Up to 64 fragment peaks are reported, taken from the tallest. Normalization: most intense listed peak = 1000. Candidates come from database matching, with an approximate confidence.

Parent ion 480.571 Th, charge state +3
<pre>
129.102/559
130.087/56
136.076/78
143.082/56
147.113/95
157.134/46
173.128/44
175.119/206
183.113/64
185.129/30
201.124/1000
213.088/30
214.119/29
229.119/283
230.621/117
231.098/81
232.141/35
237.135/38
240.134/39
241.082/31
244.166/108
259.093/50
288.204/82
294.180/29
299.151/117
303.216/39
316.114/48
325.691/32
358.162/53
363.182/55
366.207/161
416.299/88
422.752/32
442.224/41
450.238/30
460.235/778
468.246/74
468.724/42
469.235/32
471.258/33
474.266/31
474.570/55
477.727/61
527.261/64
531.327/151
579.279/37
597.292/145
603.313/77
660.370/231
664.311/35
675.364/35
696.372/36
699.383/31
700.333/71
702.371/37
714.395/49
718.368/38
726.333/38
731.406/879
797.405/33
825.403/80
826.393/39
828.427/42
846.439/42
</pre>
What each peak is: {"y1": 175.12, "y4++": 230.62, "a2": 231.10, "y2": 232.14, "b2-H2O": 241.08, "b2": 259.09, "y5++": 299.15, "VEE internal": 358.16, "y3": 363.18, "y4-H2O": 442.22, "y4": 460.24, "b4-H2O": 468.25, "y8-H2O++": 468.72, "b4-NH3": 469.24, "parent-H2O+++": 474.57, "y8++": 477.73, "y9++": 527.26, "y5": 597.29, "b6-H2O": 726.33, "y7": 825.40, "b7-NH3": 826.39}
Best hit: EEKVEEVHPMGR
Confidence: 99%
Could also be: none
Mods: none | Chemical formula: C60H98N18O21S | Calculated monoisotopic mass: 1438.6875 Da | Cleavages seen: 9 of 11 | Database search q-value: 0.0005

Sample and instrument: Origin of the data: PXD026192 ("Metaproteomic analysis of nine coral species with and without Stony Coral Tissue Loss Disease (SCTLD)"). The sample: organism: Pseudodiploria clivosa; material: coral nubbin (tissue with skeleton). The sample was digested using trypsin. Spectra from Orbitrap Fusion Lumos.